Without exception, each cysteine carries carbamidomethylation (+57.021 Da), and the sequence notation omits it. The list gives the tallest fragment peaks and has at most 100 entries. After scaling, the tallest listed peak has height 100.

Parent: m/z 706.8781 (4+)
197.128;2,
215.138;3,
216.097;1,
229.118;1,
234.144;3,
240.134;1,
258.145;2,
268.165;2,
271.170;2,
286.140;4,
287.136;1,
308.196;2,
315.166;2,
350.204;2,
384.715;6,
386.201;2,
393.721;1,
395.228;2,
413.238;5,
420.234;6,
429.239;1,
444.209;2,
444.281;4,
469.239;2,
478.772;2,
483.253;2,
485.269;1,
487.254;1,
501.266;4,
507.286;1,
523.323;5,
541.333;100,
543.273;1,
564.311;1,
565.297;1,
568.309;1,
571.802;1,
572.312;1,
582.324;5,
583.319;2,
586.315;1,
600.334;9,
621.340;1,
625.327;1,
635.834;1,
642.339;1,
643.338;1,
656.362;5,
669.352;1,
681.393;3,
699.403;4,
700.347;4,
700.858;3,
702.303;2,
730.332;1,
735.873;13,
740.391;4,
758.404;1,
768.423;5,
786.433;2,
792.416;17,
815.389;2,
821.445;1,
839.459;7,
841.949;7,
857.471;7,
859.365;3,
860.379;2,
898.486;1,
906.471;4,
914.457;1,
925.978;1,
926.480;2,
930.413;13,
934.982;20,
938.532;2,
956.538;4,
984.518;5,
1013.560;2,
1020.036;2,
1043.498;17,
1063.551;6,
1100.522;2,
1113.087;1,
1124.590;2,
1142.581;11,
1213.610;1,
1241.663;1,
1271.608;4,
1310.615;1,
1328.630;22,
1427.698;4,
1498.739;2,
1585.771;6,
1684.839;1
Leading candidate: LTASQVVSAVGEVLAERDTEIDPPLSK, 99%
PTMs: none | Theoretical neutral mass: 2823.4866 Da | Share of listed intensity explained: 68%
Fragment matches: 197.13 = b2-H2O | 215.14 = b2 | 216.10 = internal-SQ | 229.12 = internal-EV | 234.14 = y2 | 240.13 = internal-VSA-H2O | 258.15 = internal-VSA | 268.17 = b3-H2O | 271.17 = y5^2 | 286.14 = internal-VGE | 287.14 = internal-ASQ | 308.20 = internal-PPL | 315.17 = internal-SQV | 386.20 = internal-ASQV | 395.23 = internal-PPLS | 413.24 = internal-EVLA | 444.28 = y4 | 483.25 = b5-H2O | 501.27 = b5 | 523.32 = y5-H2O | 541.33 = y5 | 582.32 = b6-H2O | 600.33 = b6 | 635.83 = y11^2 | 656.36 = y6 | 681.39 = b7-H2O | 699.40 = b7 | 735.87 = y13^2 | 768.42 = b8-H2O | 786.43 = b8 | 792.42 = y14^2 | 839.46 = b9-H2O | 841.95 = y15^2 | 857.47 = b9 | 898.49 = y8 | 906.47 = y16^2 | 925.98 = y17-H2O^2 | 926.48 = y17-H2O^2 isotope | 934.98 = y17^2 | 938.53 = b10-H2O | 956.54 = b10 | 984.52 = y18^2 | 1013.56 = b11 | 1020.04 = y19^2 | 1063.55 = y20^2 | 1113.09 = y21^2 | 1124.59 = b12-H2O | 1142.58 = b22^2 | 1241.66 = b13

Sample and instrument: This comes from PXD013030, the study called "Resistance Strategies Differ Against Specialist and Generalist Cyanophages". Sample details: organism: Synechococcus; treatment: cyanophage infection. Proteins were proteolysed with trypsin. Spectra were recorded on Q Exactive using HCD fragmentation.